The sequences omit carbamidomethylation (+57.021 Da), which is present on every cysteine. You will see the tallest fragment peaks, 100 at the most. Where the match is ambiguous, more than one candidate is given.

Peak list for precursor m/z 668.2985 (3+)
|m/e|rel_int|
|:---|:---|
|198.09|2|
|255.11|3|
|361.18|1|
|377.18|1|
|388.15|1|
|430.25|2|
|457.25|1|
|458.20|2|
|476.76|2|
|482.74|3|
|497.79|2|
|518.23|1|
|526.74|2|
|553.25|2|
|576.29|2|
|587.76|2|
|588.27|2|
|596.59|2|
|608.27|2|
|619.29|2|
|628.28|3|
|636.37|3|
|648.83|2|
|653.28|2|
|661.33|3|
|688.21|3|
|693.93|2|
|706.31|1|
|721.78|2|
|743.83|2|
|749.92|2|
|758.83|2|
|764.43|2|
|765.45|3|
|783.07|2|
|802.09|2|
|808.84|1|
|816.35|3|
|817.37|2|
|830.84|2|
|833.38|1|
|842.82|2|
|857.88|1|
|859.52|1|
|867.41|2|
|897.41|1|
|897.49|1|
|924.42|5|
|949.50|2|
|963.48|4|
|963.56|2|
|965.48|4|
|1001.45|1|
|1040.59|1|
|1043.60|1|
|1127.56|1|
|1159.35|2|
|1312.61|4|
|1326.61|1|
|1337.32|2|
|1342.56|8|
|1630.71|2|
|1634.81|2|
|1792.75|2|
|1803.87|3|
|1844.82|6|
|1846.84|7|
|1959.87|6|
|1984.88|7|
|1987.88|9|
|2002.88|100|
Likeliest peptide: GTGGVDTAAVGGVFDVSNADR with a calcium ion in place of two protons (+37.947 Da) (unlocalised)
Probability correct: 0.30
Alternative assignments: none of these (prob. 0.70)
Observed mass: 2001.874 Da
Peaks accounted for: 198.09 b_3-H2O; 255.11 b_4-H2O; 361.18 y_3; 458.20 y_4-NH3; 588.27 b_7; 628.28 y_12-H2O 2+; 661.33 y_6; 758.83 y_15 2+; 816.35 y_16 2+; 1342.56 b_15; 1844.82 y_19; 2002.88 prec

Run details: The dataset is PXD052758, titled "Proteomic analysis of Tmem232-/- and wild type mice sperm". Species of origin: Mus musculus. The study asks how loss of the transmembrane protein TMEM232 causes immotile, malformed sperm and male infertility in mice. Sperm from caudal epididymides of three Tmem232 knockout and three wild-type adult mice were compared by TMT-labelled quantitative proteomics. Digested with trypsin. Spectrometer: timsTOF Pro. The software merged each recognised isotope cluster into one peak at charge 1.